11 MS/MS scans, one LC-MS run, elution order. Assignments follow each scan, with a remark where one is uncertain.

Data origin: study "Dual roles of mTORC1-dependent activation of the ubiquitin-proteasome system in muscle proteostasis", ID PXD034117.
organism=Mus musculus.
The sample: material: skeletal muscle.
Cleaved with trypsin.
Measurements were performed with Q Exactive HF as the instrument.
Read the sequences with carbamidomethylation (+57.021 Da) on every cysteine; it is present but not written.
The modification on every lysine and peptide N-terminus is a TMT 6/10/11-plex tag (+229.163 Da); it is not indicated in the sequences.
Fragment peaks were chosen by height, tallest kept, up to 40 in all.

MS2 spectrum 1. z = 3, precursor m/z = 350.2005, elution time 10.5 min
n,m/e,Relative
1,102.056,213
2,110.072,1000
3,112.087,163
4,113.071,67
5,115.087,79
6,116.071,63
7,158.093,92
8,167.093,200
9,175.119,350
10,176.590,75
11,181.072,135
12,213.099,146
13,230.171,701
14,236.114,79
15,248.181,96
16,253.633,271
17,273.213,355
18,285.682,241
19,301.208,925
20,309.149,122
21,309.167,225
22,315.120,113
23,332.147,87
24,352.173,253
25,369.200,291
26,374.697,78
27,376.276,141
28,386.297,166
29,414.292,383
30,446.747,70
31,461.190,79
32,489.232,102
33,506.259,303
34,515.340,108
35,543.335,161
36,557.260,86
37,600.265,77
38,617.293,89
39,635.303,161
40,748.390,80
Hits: no peptide assigned

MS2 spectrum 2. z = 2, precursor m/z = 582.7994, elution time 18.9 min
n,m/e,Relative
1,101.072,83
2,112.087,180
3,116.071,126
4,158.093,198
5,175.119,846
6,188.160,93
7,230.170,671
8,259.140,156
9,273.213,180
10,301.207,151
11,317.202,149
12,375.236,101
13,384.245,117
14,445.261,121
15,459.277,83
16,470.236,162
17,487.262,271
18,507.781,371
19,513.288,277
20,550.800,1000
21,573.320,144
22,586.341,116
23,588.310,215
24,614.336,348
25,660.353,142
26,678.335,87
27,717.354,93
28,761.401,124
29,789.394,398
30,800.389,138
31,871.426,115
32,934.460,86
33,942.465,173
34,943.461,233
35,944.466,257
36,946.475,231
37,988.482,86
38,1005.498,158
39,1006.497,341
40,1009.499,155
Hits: unknown

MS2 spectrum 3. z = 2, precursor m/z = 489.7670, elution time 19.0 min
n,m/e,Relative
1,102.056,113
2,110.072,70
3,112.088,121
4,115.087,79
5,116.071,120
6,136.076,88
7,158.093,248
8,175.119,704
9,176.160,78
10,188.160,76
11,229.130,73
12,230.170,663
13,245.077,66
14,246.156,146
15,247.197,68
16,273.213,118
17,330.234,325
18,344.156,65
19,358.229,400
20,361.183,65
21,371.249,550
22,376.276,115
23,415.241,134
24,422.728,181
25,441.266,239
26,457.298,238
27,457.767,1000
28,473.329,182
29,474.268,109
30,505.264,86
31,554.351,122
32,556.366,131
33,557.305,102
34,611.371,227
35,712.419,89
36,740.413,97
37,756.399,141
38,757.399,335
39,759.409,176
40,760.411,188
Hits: no confident match

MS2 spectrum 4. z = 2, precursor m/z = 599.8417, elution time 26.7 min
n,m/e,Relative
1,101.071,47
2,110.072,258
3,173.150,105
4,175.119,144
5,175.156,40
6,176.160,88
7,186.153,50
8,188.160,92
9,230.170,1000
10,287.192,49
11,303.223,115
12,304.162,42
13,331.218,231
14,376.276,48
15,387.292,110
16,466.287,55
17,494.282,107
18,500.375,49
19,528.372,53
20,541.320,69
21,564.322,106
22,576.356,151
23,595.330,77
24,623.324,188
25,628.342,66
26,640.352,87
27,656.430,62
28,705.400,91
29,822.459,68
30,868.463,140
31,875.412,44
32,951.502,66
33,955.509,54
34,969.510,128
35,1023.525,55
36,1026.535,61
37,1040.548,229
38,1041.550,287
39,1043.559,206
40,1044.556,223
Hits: no peptide assigned

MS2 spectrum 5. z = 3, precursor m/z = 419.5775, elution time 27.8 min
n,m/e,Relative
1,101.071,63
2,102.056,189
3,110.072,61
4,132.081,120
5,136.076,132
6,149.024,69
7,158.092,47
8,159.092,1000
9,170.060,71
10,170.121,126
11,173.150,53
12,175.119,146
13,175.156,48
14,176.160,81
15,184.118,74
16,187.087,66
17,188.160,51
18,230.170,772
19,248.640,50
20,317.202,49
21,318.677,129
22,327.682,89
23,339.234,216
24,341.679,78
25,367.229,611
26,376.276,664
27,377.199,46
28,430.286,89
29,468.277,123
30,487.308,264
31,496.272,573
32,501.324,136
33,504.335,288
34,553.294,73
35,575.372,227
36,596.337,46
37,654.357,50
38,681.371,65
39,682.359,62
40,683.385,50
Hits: unidentified

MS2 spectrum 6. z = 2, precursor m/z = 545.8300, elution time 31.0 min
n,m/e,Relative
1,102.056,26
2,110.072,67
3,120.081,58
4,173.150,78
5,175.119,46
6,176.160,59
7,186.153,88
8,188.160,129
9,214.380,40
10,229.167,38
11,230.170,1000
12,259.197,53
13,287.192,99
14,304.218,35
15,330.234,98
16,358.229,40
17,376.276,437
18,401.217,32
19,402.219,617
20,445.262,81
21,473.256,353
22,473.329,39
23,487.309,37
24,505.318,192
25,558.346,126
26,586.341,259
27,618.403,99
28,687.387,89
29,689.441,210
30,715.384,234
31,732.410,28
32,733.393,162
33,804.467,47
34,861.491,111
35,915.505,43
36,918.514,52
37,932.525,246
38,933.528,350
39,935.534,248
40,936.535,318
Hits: unassigned

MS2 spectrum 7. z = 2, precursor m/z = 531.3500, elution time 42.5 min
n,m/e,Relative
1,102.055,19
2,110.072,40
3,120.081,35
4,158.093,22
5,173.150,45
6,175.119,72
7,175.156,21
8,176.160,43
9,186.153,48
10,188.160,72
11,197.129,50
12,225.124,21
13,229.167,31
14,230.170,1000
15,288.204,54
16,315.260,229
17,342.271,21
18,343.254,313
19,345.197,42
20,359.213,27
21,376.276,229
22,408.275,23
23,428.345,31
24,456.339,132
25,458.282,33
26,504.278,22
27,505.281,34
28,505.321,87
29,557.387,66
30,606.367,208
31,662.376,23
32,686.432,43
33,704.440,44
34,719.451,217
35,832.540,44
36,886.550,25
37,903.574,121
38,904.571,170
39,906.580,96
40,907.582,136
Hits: unassigned

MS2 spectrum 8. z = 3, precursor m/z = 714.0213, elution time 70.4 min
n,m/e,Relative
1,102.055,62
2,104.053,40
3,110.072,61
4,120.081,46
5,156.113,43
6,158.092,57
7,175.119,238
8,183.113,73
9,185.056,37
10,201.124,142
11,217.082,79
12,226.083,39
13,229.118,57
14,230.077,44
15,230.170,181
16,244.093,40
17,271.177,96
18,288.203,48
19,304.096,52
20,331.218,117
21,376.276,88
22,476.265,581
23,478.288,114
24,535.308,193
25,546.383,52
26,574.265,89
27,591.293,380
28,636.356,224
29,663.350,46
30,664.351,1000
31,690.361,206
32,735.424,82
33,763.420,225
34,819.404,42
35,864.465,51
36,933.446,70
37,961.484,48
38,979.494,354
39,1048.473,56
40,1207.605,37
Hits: unknown

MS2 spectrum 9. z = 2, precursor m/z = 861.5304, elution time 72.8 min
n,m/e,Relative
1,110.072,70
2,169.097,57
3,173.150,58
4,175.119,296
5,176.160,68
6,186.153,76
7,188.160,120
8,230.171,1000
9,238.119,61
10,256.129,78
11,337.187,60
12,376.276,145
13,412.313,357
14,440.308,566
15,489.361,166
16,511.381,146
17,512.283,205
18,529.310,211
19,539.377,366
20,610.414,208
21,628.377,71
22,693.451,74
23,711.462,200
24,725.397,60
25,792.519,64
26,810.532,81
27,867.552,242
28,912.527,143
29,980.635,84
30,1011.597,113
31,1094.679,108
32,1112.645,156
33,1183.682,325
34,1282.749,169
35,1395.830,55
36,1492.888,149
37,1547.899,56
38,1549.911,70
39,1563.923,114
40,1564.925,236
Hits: none found

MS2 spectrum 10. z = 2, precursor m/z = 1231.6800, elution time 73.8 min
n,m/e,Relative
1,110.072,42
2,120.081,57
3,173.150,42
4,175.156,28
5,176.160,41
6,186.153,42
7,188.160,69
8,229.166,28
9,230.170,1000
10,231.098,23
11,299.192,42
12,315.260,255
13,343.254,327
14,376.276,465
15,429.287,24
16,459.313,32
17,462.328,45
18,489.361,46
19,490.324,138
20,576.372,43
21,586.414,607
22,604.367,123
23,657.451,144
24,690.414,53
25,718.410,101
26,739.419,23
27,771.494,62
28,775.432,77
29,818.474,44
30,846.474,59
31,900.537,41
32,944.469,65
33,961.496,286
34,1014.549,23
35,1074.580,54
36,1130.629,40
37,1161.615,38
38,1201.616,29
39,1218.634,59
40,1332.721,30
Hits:
1) IFNNGADLSGITEENAPLK via the M+1 peak | 0.90
Backbone bonds with an ion: 17 of 18
Order not shown by the fragments: T12-E13
Assignments:
  376.28 y1
  489.36 y2
  586.41 y3
  657.45 y4
  771.49 y5
  900.54 y6
  1130.63 y8
  343.25 b1
  490.32 b2
  604.37 b3
  718.41 b4
  775.43 b5
  846.47 b6
  961.50 b7
  1074.58 b8
  1161.62 b9
  1218.63 b10
  944.47 b7-NH3
  1201.62 b10-NH3
  315.26 a1
  462.33 a2
  576.37 a3
  690.41 a4
  818.47 a6
  231.10 internal-TE
  120.08 immonium F
  230.17 whole tag

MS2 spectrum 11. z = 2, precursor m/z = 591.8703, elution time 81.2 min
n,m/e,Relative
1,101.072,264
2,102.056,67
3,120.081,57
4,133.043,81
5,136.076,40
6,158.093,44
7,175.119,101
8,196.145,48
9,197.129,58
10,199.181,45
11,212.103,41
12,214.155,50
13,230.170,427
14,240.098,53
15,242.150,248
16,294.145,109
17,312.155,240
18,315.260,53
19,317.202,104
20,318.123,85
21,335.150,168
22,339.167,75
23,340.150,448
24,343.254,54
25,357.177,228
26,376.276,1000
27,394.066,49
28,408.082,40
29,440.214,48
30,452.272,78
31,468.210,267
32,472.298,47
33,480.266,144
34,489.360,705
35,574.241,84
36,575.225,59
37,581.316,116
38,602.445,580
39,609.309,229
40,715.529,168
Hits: none found